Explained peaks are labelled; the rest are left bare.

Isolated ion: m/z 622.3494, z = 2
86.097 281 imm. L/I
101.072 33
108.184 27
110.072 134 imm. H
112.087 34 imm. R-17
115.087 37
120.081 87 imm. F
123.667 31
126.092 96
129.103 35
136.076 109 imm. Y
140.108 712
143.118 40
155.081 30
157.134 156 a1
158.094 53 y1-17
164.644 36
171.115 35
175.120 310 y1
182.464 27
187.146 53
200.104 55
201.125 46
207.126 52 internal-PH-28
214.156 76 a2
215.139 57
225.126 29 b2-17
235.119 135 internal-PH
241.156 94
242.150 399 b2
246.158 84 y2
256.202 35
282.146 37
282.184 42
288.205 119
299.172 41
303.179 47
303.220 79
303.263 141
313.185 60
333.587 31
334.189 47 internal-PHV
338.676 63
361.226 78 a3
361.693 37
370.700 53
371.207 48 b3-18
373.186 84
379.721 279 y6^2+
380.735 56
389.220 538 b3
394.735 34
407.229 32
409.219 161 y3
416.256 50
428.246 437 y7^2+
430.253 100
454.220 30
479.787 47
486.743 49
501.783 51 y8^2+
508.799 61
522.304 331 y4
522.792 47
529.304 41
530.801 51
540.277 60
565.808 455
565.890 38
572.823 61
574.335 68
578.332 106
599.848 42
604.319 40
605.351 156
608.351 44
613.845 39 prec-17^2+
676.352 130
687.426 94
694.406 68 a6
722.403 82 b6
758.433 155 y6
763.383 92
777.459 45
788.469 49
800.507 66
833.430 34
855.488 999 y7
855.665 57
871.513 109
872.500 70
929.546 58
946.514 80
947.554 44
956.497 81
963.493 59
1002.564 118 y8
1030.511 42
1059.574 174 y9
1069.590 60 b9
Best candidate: K(prop)GFPHVIYAR (confidence 0.90)
Modified residues: propionylation on K1; Precursor mass error: -2.5 ppm; Intensity explained: 52%; Backbone bonds with an ion: 8 of 9; Protein match: Mothers against decapentaplegic homolog 4 (SMAD4, Q13485); Species: Homo sapiens; Residues whose order the peaks leave open: H5-V6

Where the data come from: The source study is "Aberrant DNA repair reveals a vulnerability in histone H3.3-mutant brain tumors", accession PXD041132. The specimen is from Homo sapiens. The peptides result from digestion with trypsin. Instrument = Q Exactive HF; fragmentation = HCD.